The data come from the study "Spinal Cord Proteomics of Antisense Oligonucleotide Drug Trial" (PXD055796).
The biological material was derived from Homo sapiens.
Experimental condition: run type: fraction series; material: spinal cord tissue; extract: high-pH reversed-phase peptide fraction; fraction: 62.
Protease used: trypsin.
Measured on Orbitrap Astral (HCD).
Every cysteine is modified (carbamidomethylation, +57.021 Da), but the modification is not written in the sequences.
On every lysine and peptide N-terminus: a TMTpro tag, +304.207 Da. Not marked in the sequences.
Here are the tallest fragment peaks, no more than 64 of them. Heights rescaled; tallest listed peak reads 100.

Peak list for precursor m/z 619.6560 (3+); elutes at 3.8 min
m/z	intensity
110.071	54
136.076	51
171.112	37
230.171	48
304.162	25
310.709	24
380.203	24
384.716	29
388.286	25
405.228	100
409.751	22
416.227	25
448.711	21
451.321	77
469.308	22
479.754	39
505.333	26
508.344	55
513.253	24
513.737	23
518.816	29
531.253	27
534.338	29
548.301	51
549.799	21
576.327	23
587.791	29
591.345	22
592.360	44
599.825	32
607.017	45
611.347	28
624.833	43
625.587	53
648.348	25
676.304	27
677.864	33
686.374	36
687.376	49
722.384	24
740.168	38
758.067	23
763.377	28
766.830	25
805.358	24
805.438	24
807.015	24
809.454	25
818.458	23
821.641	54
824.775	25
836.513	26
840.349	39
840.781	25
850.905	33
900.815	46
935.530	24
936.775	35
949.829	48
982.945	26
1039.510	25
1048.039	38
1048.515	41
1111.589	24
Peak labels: 451.321 = y1, 611.347 = y2, 809.454 = y4, 405.228 = y4(2+), 1039.510 = y6, 505.333 = b2, 592.360 = b3, 818.458 = b5, 1048.515 = b7
ID: LSSPEDDPTCK
Match probability: 99%
Mass error: -1.1 ppm
Organism: Homo sapiens
Neutral mass: 1855.946 Da
Residues the ladder does not order: L1-S2, P4-E5, P8-T9